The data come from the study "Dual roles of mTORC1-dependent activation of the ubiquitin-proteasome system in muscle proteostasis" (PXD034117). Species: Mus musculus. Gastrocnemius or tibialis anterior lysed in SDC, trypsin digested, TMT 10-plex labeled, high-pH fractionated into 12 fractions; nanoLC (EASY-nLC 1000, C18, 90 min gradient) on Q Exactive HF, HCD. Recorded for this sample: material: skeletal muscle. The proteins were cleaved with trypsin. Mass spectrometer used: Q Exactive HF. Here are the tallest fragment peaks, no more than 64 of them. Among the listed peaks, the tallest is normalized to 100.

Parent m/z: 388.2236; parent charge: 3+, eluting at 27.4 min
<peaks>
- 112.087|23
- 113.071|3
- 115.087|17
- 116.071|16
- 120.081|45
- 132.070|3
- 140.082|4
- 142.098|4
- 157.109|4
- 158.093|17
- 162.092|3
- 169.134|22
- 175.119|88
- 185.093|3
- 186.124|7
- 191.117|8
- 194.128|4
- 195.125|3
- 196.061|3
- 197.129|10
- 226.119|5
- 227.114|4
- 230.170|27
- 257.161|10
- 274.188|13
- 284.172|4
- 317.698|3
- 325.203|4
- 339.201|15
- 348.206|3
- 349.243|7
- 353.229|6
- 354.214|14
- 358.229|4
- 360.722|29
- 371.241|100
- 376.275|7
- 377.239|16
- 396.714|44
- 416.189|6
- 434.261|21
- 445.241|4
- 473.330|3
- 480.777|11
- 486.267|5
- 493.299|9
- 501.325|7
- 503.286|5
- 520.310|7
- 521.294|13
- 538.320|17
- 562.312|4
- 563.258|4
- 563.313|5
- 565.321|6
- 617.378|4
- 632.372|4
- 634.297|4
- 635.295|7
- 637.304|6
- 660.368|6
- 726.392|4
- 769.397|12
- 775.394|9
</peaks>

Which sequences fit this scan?
[TMT6plex]-FGSRDPVR (almost certain, 99%)

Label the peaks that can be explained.
immonium R-NH3: 112.087
immonium F: 120.081
y1-H2O: 157.109
y1-NH3: 158.093
int PV-CO: 169.134
y1: 175.119
y3^2+: 186.124
int PV: 197.129
cleaved tag: 230.170
y2-NH3: 257.161
y2: 274.188
b4^2+: 339.201
a1: 349.243
y3-H2O: 353.229
y3-NH3: 354.214
y3: 371.241
b1: 377.239
b5^2+: 396.714
int GSRD: 416.189
b2: 434.261
b6^2+: 445.241
y4: 486.267
a3: 493.299
b3-H2O: 503.286
b3: 521.294
b4-NH3: 660.368
y7-NH3: 769.397
b5-NH3: 775.394

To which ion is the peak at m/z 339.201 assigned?
m/z 339.201: b4^2+, the first 4 residues (FGSR), charge 2+.

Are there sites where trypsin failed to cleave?
1 missed: after R4.

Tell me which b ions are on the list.
b1, b2, b3, b4, b5 and b6.

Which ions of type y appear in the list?
y1, y2, y3 and y4.